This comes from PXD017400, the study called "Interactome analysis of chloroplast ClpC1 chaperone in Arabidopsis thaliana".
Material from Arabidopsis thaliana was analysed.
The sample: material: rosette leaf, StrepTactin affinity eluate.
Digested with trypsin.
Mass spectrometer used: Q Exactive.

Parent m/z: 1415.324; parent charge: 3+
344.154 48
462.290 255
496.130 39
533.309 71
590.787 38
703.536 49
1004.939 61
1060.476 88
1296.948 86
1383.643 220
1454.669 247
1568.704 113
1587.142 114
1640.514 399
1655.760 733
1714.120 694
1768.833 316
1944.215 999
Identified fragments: 533.309 is y5, 1383.643 is y12, 1454.669 is y13, 1568.704 is y14, 1655.760 is y15, 1768.833 is y16
Sequence: GADIPTYVM(ox)GVNEQDYGHDVANIISNASC(cam)TTNC(pam)LAPFAK, 0.35 or other, 0.65
Observed mass: 4242.950 Da